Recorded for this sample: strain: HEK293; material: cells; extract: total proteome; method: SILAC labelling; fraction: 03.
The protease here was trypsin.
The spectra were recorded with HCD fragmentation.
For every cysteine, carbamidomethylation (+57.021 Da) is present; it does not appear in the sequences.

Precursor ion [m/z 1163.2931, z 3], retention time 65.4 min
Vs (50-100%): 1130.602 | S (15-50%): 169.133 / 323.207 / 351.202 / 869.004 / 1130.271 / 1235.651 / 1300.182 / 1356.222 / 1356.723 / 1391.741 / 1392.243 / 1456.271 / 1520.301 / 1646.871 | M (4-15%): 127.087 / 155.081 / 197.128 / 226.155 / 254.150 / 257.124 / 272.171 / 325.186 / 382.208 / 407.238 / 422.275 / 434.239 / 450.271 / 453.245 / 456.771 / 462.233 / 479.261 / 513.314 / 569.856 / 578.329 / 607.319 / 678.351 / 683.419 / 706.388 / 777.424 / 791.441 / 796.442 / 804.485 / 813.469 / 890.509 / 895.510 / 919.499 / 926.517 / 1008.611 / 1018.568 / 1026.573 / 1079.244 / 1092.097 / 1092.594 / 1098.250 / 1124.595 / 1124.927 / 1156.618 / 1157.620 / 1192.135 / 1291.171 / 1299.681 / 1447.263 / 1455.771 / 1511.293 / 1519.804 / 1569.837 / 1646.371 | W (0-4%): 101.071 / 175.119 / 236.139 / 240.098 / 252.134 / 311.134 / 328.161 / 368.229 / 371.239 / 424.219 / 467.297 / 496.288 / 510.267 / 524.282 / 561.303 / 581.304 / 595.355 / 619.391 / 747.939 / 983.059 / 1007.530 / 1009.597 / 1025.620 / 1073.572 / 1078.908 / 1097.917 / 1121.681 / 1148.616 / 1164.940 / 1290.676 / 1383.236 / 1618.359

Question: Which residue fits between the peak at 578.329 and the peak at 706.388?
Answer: Subtraction gives 128.059, which matches the residue mass of glutamine (Q) (128.059).

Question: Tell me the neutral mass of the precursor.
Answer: 3486.857 Da, i.e. (m/z − 1.00728) × 3.

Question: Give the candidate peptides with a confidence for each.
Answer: VPGPVQQALQSAEMSLDEIEQVILVGGATRVPR (99%)

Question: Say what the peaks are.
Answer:
1130.602  y32(3+)+i
1392.243  y26(2+)+i
1356.723  y25(2+)+i
169.133  a2
1300.182  y24(2+)+i
1456.271  y27(2+)+i
1130.271  y32(3+)
351.202  b4
1235.651  y23(2+)
869.004  y16(2+)
1391.741  y26(2+)
1646.871  y31(2+)+i
323.207  a4
1520.301  y28(2+)+i
1356.222  y25(2+)
1299.681  y24(2+)
1092.594  y20(2+)+i
197.128  b2
155.081  int. PG
479.261  int. PGPVQ
1157.620  prec-NH3(3+)
1455.771  y27(2+)
1291.171  y24-NH3(2+)
1192.135  y22(2+)
796.442  y8-NH3
450.271  b5
422.275  a5
578.329  b6
683.419  y13(2+)
607.319  int. PGPVQQ
1079.244  y30(3+)+i
706.388  b7
254.150  b3
272.171  y2
777.424  b8
1092.097  y20(2+)
1098.250  y31(3+)+i
407.238  y8(2+)
1519.804  y28(2+)
1646.371  y31(2+)
325.186  int. PVQ
1156.618  y21(2+)
890.509  b9
1026.573  y19(2+)
1447.263  y27-NH3(2+)
813.469  y8
804.485  y15(2+)
226.155  a3
1511.293  y28-NH3(2+)
513.314  y10(2+)
1018.568  b10
382.208  int. GPVQ
895.510  y9-NH3
127.087  int. PG-CO
569.856  y11(2+)
456.771  y9(2+)
453.245  int. PVQQ
926.517  y17(2+)
257.124  int. QQ
175.119  y1
371.239  y3
524.282  int. PVQQA
252.134  int. PGP
1121.681  y11-NH3
747.939  y14(2+)
1078.908  y30(3+)
619.391  y12(2+)
236.139  b3-H2O
1097.917  y31(3+)
1290.676  y24-H2O(2+)
983.059  y18(2+)
561.303  b6-NH3
101.071  imm. Q
1025.620  y10
328.161  int. QQA
1383.236  y26-NH3(2+)